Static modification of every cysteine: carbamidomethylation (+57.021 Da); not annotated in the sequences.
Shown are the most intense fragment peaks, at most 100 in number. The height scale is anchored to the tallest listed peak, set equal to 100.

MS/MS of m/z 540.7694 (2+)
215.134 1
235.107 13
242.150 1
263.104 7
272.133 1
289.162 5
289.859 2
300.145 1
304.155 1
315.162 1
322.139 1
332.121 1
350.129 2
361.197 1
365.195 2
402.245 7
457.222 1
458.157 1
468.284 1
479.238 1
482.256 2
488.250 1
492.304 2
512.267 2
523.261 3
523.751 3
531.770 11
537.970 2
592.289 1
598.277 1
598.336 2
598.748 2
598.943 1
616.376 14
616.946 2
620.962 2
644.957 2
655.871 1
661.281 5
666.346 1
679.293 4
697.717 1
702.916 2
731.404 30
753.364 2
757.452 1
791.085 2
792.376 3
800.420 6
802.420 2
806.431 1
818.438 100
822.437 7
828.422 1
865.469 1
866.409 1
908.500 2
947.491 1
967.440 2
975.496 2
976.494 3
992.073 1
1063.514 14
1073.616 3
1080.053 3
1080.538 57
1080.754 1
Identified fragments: 289.162 (y(2)+) | 402.245 (y(3)+) | 616.376 (y(4)+) | 731.404 (y(5)+) | 818.438 (y(6)+) | 263.104 (b(2)+) | 679.293 (b(5)+) | 792.376 (b(6)+) | 272.133 (y(2)-NH3+) | 800.420 (y(6)-H2O+) | 947.491 (y(7)-H2O+) | 332.121 (b(3)-H2O+) | 661.281 (b(5)-H2O+) | 235.107 (a(2)+) | 322.139 (a(3)+) | 531.770 (prec-H2O++) | 1080.538 (prec+)
Peptide: DFSDK(+86.04)INR (prob. 90%)
Mods: hydroxyisobutyrylation on K5; Theoretical neutral mass: 1079.5247 Da; Precursor mass error: -0.5 ppm; Share of listed intensity explained: 72%; Bonds covered: 5 of 7; Measured neutral mass: 1079.524 Da

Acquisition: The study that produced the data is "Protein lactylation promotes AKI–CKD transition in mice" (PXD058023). Sample organism: Mus musculus. Experimental condition: material: kidney. Digested with trypsin. The peptides were measured on timsTOF Pro. The software merged each recognised isotope cluster into one peak at charge 1.